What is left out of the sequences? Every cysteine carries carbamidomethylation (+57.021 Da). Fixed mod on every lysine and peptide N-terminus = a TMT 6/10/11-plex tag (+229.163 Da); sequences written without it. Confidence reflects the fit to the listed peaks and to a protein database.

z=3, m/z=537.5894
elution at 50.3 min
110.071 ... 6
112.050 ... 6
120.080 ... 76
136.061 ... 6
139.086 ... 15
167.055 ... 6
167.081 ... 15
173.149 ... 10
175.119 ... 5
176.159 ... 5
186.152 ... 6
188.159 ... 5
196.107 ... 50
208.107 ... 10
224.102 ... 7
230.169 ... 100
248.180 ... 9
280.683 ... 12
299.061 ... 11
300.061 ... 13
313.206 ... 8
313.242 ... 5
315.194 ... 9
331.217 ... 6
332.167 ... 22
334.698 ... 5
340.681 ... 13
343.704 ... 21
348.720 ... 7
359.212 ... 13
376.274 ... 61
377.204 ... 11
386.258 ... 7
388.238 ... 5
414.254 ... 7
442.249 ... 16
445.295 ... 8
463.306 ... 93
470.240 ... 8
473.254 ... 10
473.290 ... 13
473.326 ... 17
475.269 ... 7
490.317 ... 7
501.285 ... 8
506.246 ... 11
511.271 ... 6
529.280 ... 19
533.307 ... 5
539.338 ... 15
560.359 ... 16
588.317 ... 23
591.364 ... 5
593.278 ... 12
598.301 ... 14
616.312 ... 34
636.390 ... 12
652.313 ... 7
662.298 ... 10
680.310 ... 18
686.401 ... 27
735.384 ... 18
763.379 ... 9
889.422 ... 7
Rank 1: M(+15.99)ESSFGS(+79.97)PSK
Conf.: firm, 99%
Competing matches: none found
Modified residues: oxidation on M1 and phosphorylation on S7
Molecular formula: C60[13C]8H110N13[15N]2O25PS
Theoretical neutral mass: 1609.7465 Da
Mass error: -0.1 ppm
Bonds covered: 7 of 9
Assigned peaks: [(120.080, "F immonium"), (230.169, "intact tag"), (280.683, "y3^2+"), (315.194, "y4-H3PO4^2+"), (343.704, "y5-H3PO4^2+"), (376.274, "y1"), (377.204, "b1"), (442.249, "b2-CH4SO"), (445.295, "y2-H2O"), (463.306, "y2"), (506.246, "b2"), (529.280, "b3-CH4SO"), (560.359, "y3"), (593.278, "b3"), (616.312, "b4-CH4SO"), (652.313, "a4"), (662.298, "b4-H2O"), (680.310, "b4"), (686.401, "y5-H3PO4"), (763.379, "b5-CH4SO")]

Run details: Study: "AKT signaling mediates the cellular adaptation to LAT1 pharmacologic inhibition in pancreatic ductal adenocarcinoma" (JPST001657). The sample was obtained from Homo sapiens. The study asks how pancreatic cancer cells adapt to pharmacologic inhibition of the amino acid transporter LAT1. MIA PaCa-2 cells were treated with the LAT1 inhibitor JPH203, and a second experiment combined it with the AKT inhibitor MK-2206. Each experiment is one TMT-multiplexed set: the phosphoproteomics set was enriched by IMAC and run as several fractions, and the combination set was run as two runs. The proteins were cleaved with trypsin. The peptides were measured on Q Exactive.